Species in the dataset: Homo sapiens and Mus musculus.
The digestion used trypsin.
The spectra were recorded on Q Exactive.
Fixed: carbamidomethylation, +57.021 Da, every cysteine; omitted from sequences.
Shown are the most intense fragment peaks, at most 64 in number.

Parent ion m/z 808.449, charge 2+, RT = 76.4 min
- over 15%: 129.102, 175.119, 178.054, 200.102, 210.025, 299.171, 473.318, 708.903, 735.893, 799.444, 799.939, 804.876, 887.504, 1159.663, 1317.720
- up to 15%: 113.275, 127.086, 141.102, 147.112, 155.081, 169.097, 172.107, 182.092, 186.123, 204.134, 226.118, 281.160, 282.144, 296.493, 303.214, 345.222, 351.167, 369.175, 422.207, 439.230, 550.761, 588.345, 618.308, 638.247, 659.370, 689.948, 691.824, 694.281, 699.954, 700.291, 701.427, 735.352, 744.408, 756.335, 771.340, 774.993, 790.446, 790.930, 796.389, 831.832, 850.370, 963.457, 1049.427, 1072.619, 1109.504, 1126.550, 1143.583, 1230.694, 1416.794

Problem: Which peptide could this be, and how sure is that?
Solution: QAVSASGKWLDGIRK
Probability correct: 99%

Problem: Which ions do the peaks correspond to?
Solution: 147.112 -> y1 +K, 303.214 -> y2 +R, 473.318 -> y4 +GI, 588.345 -> y5 +D, 701.427 -> y6 +L, 887.504 -> y7 +W, 1072.619 -> y9 +GK, 1159.663 -> y10 +S, 1230.694 -> y11 +A, 1317.720 -> y12 +S, 659.370 -> y12^2, 1416.794 -> y13 +V, 708.903 -> y13^2, 744.408 -> y14^2 +A, 200.102 -> b2 +QA, 299.171 -> b3 +V, 1143.583 -> b11, 129.102 -> y1-H2O, 735.893 -> y14-NH3^2, 182.092 -> b2-H2O, 281.160 -> b3-H2O, 282.144 -> b3-NH3, 369.175 -> b4-NH3, 439.230 -> b5-H2O, 1126.550 -> b11-NH3, 172.107 -> a2, 799.444 -> parent-H2O^2, 799.939 -> parent-NH3^2, 186.123 -> internal GK

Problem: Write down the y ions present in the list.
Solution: y1, y2, y4, y5, y6, y7, y9, y10, y11, y12, y13 and y14.

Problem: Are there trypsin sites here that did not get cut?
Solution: 2 missed: after K8 and R14.

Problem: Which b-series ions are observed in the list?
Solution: b2, b3 and b11.